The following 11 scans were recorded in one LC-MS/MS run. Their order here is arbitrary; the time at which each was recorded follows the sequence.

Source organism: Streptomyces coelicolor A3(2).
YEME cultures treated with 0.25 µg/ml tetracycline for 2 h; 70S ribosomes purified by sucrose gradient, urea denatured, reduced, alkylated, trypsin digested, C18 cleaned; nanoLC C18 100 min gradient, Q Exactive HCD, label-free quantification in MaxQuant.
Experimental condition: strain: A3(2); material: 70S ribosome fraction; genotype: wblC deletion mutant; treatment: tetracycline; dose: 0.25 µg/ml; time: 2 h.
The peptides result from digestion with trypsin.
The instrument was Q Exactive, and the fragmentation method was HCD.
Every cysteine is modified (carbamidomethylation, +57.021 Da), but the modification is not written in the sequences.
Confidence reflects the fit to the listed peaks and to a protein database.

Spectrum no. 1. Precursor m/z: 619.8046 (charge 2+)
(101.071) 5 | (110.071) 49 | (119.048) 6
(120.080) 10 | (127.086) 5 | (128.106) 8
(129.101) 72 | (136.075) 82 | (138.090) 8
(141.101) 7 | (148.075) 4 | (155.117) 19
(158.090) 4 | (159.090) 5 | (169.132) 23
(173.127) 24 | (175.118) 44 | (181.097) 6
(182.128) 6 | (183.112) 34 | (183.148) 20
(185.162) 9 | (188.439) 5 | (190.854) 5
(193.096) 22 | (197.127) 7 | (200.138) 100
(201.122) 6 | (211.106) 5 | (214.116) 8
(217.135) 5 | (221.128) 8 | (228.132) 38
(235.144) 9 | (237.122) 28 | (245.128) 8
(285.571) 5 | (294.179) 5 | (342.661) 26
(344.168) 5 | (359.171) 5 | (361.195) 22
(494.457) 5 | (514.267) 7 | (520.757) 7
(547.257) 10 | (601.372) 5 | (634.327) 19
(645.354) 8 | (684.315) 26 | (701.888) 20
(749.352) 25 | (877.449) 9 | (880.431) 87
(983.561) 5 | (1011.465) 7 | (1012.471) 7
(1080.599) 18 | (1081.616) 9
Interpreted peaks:
110.071,Imm-H
158.090,y1-NH3
159.090,Imm-W
169.132,int. PV-CO
175.118,y1
197.127,int. PV
200.138,a2
211.106,b2-NH3
217.135,int. LM-CO
228.132,b2
245.128,int. LM
342.661,y5++
344.168,y2-NH3
359.171,b3
361.195,y2
547.257,y4
684.315,y5
880.431,y7
1011.465,y8
1012.471,y8 M+1
Peptide call: NLMPVHGEWR (confidence 0.99)
tR = 40.9 min

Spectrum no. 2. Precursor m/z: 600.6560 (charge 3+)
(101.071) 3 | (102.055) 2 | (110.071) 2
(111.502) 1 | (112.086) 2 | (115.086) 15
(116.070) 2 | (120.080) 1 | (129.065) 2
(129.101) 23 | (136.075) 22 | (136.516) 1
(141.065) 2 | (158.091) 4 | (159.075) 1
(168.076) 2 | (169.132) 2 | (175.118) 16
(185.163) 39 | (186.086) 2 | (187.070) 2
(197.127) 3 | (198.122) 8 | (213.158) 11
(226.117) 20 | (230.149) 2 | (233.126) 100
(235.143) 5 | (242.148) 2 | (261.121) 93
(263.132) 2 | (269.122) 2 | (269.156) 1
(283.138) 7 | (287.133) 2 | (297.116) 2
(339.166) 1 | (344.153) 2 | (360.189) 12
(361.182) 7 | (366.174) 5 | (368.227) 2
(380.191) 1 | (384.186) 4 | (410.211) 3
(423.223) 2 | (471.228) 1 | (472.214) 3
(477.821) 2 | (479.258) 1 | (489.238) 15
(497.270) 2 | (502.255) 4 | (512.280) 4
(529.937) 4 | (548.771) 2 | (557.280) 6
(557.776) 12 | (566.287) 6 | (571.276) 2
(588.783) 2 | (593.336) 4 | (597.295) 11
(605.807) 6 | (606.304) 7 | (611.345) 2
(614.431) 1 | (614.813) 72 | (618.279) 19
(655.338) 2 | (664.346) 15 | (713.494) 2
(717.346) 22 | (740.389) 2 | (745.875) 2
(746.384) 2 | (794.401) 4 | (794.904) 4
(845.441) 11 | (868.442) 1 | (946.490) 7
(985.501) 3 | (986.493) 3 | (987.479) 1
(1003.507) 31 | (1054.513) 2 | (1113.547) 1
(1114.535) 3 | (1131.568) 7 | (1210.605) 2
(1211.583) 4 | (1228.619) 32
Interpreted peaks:
101.071,Imm-Q
102.055,Imm-E
112.086,Imm-R-NH3
136.075,Imm-Y
141.065,int. GT-H2O
158.091,y1-NH3
159.075,int. GT
169.132,int. VP-CO
175.118,y1
185.163,a2
186.086,int. QG
187.070,int. GE
197.127,int. VP
198.122,int. PQ-CO
213.158,b2
226.117,int. PQ
230.149,int. TK
233.126,int. PY-CO
261.121,int. PY
283.138,int. PQG
287.133,y2-NH3
344.153,y3-NH3
360.189,int. VPY
361.182,y3
384.186,int. PQGT
423.223,y7++
471.228,y4-H2O
472.214,y4-NH3
489.238,y4
502.255,y9++
512.280,int. PQGTK
529.937,y14+++
557.280,y10-H2O++
557.776,y10-NH3++
566.287,y10++
605.807,y11-H2O++
606.304,y11-NH3++
611.345,int. PQGTKV
614.813,y11++
618.279,y5
655.338,y12-H2O++
664.346,y12++
717.346,y6
740.389,b14-NH3++
745.875,y13++
794.401,y14++
794.904,y14++ M+1
845.441,y7
946.490,y8
985.501,y9-H2O
1003.507,y9
1113.547,y10-H2O
1114.535,y10-NH3
1131.568,y10
1210.605,y11-H2O
1211.583,y11-NH3
1228.619,y11
Peptide call: IVPYVPQGTKVEQGER (confidence 0.99)
tR = 32.0 min

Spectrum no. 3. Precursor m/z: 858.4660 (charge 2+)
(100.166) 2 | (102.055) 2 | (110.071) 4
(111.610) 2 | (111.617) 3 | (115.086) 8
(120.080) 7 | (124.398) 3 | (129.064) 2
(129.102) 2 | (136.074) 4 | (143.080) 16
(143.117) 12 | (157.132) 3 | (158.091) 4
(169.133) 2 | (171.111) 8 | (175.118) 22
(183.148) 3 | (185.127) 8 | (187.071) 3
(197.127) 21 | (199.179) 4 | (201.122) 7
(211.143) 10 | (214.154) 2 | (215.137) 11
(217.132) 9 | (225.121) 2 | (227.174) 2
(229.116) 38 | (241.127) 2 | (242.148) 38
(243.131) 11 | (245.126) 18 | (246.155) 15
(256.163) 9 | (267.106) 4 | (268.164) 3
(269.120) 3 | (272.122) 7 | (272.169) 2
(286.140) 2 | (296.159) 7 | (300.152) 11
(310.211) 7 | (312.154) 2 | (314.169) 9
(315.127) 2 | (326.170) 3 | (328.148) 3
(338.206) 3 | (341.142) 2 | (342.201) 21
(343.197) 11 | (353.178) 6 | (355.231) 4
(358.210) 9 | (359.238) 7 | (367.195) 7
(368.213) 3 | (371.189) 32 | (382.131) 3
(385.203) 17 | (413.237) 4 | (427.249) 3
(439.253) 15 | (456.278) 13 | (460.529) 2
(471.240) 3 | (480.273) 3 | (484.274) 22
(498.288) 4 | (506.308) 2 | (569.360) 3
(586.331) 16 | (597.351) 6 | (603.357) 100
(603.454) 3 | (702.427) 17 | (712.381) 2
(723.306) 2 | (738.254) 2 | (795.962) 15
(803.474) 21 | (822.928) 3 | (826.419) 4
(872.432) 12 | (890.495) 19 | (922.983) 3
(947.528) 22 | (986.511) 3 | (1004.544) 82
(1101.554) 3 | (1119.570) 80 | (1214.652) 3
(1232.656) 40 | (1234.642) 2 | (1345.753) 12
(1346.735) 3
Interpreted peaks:
102.055,Imm-E
115.086,a2
120.080,Imm-F
143.080,b2
143.117,int. AV-CO
157.132,int. IA-CO
158.091,y1-NH3
169.133,int. VP-CO
171.111,int. AV
175.118,y1
185.127,int. IA
197.127,int. VP
199.179,int. LL-CO
201.122,int. TV
214.154,a3
215.137,int. EL-CO
217.132,int. PF-CO
225.121,int. EL-H2O
227.174,int. LL
229.116,int. VE
242.148,b3
243.131,int. EL
245.126,int. PF
246.155,y2
286.140,int. LDG
300.152,int. AVE
342.201,int. VEL
343.197,a4
353.178,b4-H2O
358.210,int. PFI
359.238,y3
371.189,b4
385.203,int. STVP
413.237,int. AVEL
456.278,a5
471.240,int. ELLD
484.274,b5
506.308,y4
569.360,a6
586.331,y5-NH3
597.351,b6
603.357,y5
702.427,y6
712.381,b7
803.474,y7
826.419,b9
890.495,y8
947.528,y9
1004.544,y10
1101.554,y11-H2O
1119.570,y11
1214.652,y12-H2O
1232.656,y12
1345.753,y13
Peptide call: AAVELLDGGSTVPFIAR (confidence 0.99)
tR = 82.1 min

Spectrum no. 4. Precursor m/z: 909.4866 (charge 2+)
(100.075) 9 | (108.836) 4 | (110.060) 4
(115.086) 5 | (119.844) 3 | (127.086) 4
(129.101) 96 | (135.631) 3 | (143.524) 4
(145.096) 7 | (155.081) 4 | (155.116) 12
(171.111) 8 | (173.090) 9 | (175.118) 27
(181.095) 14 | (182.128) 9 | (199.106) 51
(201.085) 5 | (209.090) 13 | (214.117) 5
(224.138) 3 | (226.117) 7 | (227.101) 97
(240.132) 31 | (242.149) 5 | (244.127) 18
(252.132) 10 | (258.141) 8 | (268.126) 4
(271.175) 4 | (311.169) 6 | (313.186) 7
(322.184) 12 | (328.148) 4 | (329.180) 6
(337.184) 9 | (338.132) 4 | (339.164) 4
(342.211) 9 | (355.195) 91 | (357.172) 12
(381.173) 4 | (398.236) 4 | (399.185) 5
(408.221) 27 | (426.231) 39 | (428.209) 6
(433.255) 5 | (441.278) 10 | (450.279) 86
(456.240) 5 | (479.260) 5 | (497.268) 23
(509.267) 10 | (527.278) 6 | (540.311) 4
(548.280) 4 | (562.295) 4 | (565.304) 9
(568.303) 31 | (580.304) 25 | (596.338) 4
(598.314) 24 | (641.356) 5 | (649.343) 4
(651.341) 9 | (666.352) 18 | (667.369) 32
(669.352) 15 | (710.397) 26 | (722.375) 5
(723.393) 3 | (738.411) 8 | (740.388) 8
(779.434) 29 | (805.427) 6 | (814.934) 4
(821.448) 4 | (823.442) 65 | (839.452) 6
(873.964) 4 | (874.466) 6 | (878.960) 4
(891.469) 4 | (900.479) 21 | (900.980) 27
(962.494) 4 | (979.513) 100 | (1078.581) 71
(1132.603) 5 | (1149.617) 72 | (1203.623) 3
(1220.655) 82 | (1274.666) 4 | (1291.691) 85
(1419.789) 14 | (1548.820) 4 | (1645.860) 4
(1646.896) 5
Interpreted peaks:
145.096,a2
155.081,b2-H2O
171.111,int. AV
173.090,b2
175.118,y1
181.095,int. TP-H2O
199.106,int. TP
201.085,int. AE
209.090,int. PE-H2O
214.117,int. AAA
227.101,int. PE
240.132,int. EK-H2O
242.149,a3
244.127,int. DK
252.132,b3-H2O
258.141,int. EK
271.175,int. KAA
311.169,int. EKA-H2O
313.186,int. AAAV
322.184,y2
328.148,int. TPE
329.180,int. EKA
337.184,int. PEK-H2O
342.211,int. KAAA
355.195,int. PEK
381.173,b4-H2O
399.185,b4
426.231,int. PEKA
433.255,y3-NH3
450.279,y3
456.240,int. TPEK
497.268,int. PEKAA
509.267,b5-H2O
527.278,b5
548.280,y4-NH3
565.304,y4
568.303,b12-NH3++
580.304,b6-H2O
598.314,b6
641.356,a7
651.341,b7-H2O
666.352,y5
669.352,b7
710.397,y13++
722.375,b8-H2O
740.388,b8
779.434,y6
814.934,y15-NH3++
821.448,b9-H2O
823.442,y15++
839.452,b9
873.964,y16++
874.466,y16++ M+1
900.479,p-H2O++
900.980,p-H2O++ M+1
962.494,y8-NH3
979.513,y8
1078.581,y9
1149.617,y10
1203.623,y11-NH3
1220.655,y11
1274.666,y12-NH3
1291.691,y12
1419.789,y13
1548.820,y14
Peptide call: ATPEKAAAVAELTDKFR (confidence 0.99)
tR = 49.9 min

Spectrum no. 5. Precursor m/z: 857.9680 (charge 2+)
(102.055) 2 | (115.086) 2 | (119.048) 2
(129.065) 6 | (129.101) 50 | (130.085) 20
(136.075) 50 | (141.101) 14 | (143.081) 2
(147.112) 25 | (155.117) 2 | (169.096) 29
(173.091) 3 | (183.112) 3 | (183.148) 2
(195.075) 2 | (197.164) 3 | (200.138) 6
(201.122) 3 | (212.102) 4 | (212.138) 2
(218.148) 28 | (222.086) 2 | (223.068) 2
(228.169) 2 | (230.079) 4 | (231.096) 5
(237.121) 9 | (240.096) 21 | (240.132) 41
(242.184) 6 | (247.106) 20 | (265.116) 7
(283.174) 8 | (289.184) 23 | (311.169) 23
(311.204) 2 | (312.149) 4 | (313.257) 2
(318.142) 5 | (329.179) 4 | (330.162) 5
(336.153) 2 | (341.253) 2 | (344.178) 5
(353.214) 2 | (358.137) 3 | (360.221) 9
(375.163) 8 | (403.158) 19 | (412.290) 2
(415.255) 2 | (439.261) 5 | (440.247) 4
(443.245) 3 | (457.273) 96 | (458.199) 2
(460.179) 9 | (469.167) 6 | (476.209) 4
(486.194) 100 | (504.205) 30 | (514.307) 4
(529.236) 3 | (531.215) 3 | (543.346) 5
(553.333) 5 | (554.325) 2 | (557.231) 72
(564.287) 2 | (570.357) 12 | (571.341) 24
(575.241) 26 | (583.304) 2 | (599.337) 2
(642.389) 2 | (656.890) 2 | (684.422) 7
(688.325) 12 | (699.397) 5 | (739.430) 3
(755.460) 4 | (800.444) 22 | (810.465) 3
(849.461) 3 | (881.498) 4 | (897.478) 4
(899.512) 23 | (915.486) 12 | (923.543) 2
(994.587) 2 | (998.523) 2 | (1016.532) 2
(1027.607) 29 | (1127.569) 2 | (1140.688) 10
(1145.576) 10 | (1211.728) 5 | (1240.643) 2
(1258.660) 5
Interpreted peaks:
102.055,Imm-E
115.086,int. AA-CO
129.101,y1-H2O
130.085,y1-NH3
136.075,Imm-Y
141.101,int. PA-CO
143.081,int. AA
147.112,y1
169.096,int. PA
173.091,int. TA
200.138,y2-H2O
201.122,y2-NH3
212.102,a2
218.148,y2
222.086,b2-H2O
223.068,b2-NH3
228.169,int. KV
231.096,int. TE
237.121,int. YT-CO
240.096,b2
240.132,int. PAA
242.184,int. IK
247.106,int. YT-H2O
265.116,int. YT
289.184,y3
311.169,int. PAAA
318.142,int. YTA-H2O
330.162,int. VTE
336.153,int. YTA
341.253,int. IKV
344.178,int. TEI
353.214,int. IPAA
360.221,y4
375.163,a3
403.158,b3
412.290,int. AIKV
440.247,y5-NH3
443.245,int. VTEI
457.273,y5
476.209,a4
486.194,b4-H2O
504.205,b4
514.307,y10++
553.333,y6-NH3
557.231,b5-H2O
564.287,b10-H2O++
570.357,y6
575.241,b5
656.890,y13++
688.325,b6
699.397,y7
800.444,y8
881.498,y9-H2O
897.478,b8-H2O
899.512,y9
915.486,b8
998.523,b9-H2O
1016.532,b9
1027.607,y10
1127.569,b10-H2O
1140.688,y11
1145.576,b10
1211.728,y12
1240.643,b11-H2O
1258.660,b11
Peptide call: [Gln->pyro-Glu]-QQYTAIKVTEIPAAAK (confidence 0.99)
tR = 54.3 min

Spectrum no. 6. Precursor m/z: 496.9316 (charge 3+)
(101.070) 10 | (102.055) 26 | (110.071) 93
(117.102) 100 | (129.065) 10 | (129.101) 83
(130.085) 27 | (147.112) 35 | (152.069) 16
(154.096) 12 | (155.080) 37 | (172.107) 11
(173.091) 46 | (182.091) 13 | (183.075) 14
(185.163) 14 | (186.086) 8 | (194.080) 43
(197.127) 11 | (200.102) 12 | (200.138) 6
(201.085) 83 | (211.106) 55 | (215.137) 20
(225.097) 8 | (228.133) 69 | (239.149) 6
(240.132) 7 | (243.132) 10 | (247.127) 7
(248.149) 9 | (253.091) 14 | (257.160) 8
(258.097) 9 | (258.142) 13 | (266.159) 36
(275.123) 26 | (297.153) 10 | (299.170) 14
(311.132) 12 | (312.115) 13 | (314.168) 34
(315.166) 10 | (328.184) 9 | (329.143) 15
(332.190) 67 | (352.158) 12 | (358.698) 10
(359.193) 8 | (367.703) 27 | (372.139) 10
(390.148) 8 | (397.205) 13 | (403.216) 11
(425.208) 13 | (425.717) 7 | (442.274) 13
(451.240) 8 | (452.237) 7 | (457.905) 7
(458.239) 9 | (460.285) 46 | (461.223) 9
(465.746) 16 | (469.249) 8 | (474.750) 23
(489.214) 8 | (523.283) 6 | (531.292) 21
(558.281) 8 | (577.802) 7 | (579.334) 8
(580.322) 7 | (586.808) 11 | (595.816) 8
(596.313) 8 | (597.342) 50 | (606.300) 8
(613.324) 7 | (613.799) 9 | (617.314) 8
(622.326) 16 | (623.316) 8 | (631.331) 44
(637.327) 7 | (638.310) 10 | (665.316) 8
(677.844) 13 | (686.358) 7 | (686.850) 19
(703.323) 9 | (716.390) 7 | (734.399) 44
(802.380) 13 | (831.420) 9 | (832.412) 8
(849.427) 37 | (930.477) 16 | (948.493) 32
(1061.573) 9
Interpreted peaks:
101.070,Imm-Q
102.055,Imm-E
110.071,Imm-H
129.101,y1-H2O
130.085,y1-NH3
147.112,y1
172.107,int. QA-CO
173.091,int. AE-CO
183.075,int. AE-H2O
186.086,int. GQ
200.102,int. QA
200.138,a2
201.085,int. AE
211.106,b2-NH3
215.137,int. EI-CO
225.097,int. DH-CO
228.133,b2
243.132,int. EI
247.127,int. HH-CO
253.091,int. DH
257.160,y2-H2O
258.142,y2-NH3
266.159,int. HK
275.123,int. HH
299.170,b3
311.132,int. QAE-H2O
314.168,int. AEI
315.166,y3-NH3
328.184,int. IVD
329.143,int. QAE
332.190,y3
352.158,int. VDH
359.193,y6-NH3++
367.703,y6++
390.148,int. DHH
403.216,int. HHK
442.274,y4-H2O
451.240,int. HKGQ
460.285,y4
465.746,y8-H2O++
474.750,y8++
489.214,int. VDHH
523.283,b5-H2O
531.292,y9++
586.808,y10-H2O++
595.816,y10++
596.313,y10++ M+1
597.342,y5
622.326,y11-H2O++
631.331,y11++
686.358,y12-H2O++
686.850,y12-NH3++
734.399,y6
831.420,y7-H2O
849.427,y7
930.477,y8-H2O
948.493,y8
1061.573,y9
Peptide call: VQAEIVDHHKGQK (confidence 0.99)
tR = 7.8 min

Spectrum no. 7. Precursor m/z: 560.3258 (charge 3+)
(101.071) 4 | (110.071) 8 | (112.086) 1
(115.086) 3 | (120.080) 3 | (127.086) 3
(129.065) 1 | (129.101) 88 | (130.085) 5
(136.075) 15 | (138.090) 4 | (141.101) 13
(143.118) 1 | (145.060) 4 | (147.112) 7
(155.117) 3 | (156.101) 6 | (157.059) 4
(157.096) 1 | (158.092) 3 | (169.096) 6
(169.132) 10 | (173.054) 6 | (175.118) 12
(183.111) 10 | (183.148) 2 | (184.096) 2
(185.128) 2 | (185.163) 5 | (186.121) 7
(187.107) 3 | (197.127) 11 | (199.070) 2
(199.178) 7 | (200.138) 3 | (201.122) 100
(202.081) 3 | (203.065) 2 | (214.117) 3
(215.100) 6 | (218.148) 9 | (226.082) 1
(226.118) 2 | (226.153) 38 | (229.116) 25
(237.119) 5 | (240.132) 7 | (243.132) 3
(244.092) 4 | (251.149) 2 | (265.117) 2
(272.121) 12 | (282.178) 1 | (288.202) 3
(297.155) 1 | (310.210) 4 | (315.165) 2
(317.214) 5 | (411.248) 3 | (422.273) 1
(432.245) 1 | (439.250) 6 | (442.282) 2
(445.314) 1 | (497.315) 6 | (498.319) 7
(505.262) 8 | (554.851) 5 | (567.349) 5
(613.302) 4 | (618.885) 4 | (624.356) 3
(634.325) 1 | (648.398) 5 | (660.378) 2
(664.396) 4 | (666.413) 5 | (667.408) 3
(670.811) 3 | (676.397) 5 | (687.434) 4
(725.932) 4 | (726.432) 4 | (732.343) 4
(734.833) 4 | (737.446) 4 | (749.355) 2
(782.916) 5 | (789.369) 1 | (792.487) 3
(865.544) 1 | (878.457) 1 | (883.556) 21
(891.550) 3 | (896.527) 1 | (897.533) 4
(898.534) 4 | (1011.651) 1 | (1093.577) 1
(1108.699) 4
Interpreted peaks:
129.101,y1-H2O
130.085,y1-NH3
147.112,y1
200.138,y2-H2O
201.122,a2
218.148,y2
226.118,int. GAP
229.116,b2
244.092,int. DGA
272.121,int. VDG
310.210,int. PVL
317.214,y3
422.273,int. PKPV
439.250,int. PVLE
442.282,y8++
445.314,y4
554.851,y10++
567.349,int. PVLEK
618.885,y12++
664.396,int. PKPVLE
666.413,int. PVLEKV
676.397,y13++
687.434,y6
725.932,y14++
726.432,y14++ M+1
865.544,y8-H2O
883.556,y8
1011.651,y9
1108.699,y10
Peptide call: DLVDGAPKPVLEKVAK (confidence 0.99)
tR = 41.4 min

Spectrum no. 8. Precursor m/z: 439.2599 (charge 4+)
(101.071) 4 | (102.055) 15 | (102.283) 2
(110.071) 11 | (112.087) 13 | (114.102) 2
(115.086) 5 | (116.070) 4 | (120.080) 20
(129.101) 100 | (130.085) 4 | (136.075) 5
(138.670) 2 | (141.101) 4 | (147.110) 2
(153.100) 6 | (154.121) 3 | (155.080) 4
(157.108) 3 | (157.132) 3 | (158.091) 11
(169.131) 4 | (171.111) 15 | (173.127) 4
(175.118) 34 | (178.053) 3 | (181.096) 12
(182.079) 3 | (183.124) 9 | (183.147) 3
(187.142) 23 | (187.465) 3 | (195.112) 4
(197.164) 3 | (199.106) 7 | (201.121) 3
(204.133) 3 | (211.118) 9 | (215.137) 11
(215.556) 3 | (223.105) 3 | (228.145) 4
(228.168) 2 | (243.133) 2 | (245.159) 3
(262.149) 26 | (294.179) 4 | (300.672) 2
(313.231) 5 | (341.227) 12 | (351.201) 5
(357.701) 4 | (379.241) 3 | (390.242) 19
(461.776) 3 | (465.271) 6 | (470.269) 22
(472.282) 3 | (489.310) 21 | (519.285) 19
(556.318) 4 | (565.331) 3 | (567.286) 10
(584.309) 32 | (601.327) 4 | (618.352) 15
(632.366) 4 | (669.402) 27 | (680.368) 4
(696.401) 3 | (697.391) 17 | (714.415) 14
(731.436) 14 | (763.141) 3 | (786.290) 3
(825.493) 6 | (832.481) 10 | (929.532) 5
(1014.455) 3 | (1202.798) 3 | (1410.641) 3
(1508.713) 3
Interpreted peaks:
102.055,Imm-E
112.087,Imm-R-NH3
157.108,y1-H2O
158.091,y1-NH3
171.111,int. PT-CO
175.118,y1
181.096,int. PT-H2O
187.142,int. TL-CO
199.106,int. PT
211.118,b2-NH3
215.137,int. TL
228.145,b2
228.168,int. VK
243.133,int. LE
245.159,y4++
262.149,y2
300.672,y5-H2O++
313.231,a3
341.227,b3
390.242,y3
461.776,b8++
465.271,y8++
470.269,b4
472.282,y4-NH3
489.310,y4
556.318,a5
567.286,b5-NH3
584.309,b5
601.327,y5-NH3
618.352,y5
669.402,a6
680.368,b6-NH3
697.391,b6
714.415,y6-NH3
731.436,y6
825.493,b7
832.481,y7
929.532,y8
Peptide call: RALENIKPTLEVKSR (confidence 0.99)
tR = 27.4 min

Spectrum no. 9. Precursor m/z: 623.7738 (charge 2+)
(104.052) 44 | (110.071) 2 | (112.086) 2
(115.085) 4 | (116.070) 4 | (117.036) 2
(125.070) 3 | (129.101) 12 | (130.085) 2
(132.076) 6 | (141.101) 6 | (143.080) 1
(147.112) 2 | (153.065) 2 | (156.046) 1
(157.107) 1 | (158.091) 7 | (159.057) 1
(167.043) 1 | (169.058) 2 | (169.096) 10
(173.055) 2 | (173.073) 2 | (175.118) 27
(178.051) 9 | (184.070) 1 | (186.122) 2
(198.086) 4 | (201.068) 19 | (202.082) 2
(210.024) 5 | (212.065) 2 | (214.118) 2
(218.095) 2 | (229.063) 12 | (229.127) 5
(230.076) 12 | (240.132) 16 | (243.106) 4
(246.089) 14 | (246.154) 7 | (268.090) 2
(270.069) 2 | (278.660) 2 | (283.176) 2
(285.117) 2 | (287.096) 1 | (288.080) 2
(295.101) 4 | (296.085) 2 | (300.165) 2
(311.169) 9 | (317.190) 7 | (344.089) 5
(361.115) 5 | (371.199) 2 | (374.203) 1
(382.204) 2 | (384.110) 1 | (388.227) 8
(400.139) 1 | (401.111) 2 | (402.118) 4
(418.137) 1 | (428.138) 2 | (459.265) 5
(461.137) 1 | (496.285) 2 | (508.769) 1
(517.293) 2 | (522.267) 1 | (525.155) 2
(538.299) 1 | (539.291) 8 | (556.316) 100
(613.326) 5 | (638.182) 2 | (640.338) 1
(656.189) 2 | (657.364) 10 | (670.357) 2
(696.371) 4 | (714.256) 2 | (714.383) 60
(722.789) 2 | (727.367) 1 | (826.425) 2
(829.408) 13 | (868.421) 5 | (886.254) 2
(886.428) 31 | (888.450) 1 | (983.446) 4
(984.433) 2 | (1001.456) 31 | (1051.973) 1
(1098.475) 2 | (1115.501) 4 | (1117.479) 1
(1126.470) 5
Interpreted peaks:
104.052,Imm-M
112.086,Imm-R-NH3
115.085,int. AA-CO
141.101,int. PA-CO
143.080,int. AA
157.107,y1-H2O
158.091,y1-NH3
169.096,int. PA
173.055,int. DG
175.118,y1
202.082,int. ND-CO
214.118,int. AAA
218.095,a2
229.063,b2-NH3
229.127,y2-NH3
230.076,int. ND
240.132,int. PAA
246.089,b2
246.154,y2
278.660,y6++
287.096,int. NDG
288.080,int. DGD
300.165,y3-NH3
311.169,int. PAAA
317.190,y3
344.089,b3-NH3
361.115,b3
371.199,y4-NH3
382.204,int. PAAAA
388.227,y4
401.111,b4-NH3
418.137,b4
459.265,y5
539.291,y6-NH3
556.316,y6
640.338,y7-NH3
657.364,y7
696.371,y8-H2O
714.383,y8
829.408,y9
868.421,y10-H2O
886.428,y10
983.446,y11-H2O
984.433,y11-NH3
1001.456,y11
1098.475,y12-NH3
1115.501,y12
Peptide call: MNDGDGTPAAAAR (confidence 0.99)
tR = 9.4 min

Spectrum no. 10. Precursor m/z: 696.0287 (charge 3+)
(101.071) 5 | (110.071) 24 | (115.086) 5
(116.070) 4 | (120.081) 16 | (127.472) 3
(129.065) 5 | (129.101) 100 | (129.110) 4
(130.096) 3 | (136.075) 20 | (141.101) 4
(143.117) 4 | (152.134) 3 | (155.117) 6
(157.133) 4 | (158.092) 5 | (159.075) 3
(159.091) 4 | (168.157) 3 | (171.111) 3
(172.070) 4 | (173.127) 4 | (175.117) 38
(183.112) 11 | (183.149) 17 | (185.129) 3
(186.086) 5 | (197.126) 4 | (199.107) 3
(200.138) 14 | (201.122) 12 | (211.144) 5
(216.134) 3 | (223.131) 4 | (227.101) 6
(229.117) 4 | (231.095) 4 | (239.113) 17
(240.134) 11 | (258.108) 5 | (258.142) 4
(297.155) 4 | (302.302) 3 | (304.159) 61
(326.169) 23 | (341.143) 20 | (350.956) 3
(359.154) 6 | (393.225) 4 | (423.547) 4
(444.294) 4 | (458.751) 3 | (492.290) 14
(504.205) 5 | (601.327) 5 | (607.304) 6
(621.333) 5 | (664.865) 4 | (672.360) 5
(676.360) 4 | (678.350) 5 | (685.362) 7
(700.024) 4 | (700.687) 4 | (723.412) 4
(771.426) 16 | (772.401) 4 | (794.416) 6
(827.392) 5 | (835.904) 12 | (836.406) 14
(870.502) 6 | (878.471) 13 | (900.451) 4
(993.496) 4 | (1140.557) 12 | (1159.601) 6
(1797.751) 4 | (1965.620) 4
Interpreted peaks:
120.081,Imm-F
157.133,a2
158.092,y1-NH3
175.117,y1
185.129,b2
393.225,y3
492.290,y4
621.333,y5
678.350,y12++
772.401,y14++
878.471,y8
993.496,y9
1140.557,y10
Peptide call: LAKETSTSKFDGTVEVAFR (confidence 0.99)
tR = 64.9 min

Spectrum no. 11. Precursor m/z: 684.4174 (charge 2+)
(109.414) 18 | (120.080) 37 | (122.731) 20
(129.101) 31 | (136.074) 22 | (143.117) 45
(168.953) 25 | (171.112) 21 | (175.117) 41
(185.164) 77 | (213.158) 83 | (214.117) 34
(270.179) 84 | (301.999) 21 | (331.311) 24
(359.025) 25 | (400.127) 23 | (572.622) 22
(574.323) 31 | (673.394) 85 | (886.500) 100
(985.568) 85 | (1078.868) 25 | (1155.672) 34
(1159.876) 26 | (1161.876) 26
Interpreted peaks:
143.117,int. LG-CO
171.112,int. LG
175.117,y1
185.164,a2
213.158,b2
214.117,int. VN
270.179,b3
574.323,y6
673.394,y7
886.500,y9
985.568,y10
1155.672,y12
Peptide call: VLGIVNVVGSAIAR (confidence 0.99)
tR = 88.6 min